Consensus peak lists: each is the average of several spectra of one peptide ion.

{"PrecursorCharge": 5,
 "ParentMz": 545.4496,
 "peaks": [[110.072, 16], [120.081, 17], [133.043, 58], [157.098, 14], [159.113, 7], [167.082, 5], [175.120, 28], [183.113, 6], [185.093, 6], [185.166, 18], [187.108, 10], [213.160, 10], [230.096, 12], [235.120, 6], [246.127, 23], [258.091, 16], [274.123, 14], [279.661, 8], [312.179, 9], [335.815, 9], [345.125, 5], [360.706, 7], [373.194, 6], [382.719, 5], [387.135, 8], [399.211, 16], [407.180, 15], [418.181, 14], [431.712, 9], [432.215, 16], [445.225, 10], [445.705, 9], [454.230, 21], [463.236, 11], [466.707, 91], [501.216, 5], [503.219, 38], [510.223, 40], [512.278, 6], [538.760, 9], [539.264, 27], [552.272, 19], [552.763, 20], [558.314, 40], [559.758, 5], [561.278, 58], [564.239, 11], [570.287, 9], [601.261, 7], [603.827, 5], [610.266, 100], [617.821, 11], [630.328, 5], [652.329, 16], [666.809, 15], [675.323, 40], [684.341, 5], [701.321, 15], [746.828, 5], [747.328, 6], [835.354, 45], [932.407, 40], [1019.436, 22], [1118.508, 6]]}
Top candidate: [+144.1021]-RSTS[+79.9663]PHDVDLC[+57.0215]LVSPC[+57.0215]EFSHR
Confidence: 0.75
Other candidates: [+144.1021]-RS[+79.9663]TSPHDVDLC[+57.0215]LVSPC[+57.0215]EFSHR (0.15); [+144.1021]-RST[+79.9663]SPHDVDLC[+57.0215]LVSPC[+57.0215]EFSHR (0.10)
The doubt is over which residue is modified.
Taxon: Mus musculus
Assignments, taking the likeliest candidate: b9++ (610.266), y7++ (466.707), b9-H3PO4++ (561.278), imm C(cam) (133.043), y6 (835.354), y5 (675.323), y7 (932.407), b4-H3PO4 (558.314), y8++ (510.223), b7++ (503.219), y1 (175.120), internal LC[+57.0215]-CO (246.127), y8 (1019.436), b7-H3PO4++ (454.230), internal LV-CO (185.166), imm F (120.081), y3 (399.211), internal PC[+57.0215] (258.091), imm H (110.072), b10++ (666.809), b9+++ (407.180), internal SP-CO (157.098), internal LC[+57.0215] (274.123), y6++ (418.181), internal PC[+57.0215]-CO (230.096), internal PHDVD (564.239), b10-H3PO4++ (617.821), internal VS (187.108), internal LV (213.160), b7+++ (335.815), b6++ (445.705), y2 (312.179), internal PC[+57.0215]E (387.135), b4-H3PO4++ (279.661), internal VS-CO (159.113), b9-H2O++ (601.261), internal C[+57.0215]LV (373.194), y9 (1118.508), internal SP (185.093), internal PH (235.120), b11++ isotope (747.328), y8-H2O++ (501.216), b11++ (746.828), y9++ (559.758), internal SP-H2O (167.082), internal SPC[+57.0215] (345.125)

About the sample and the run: Material from Mus musculus was analysed. These are HCD spectra.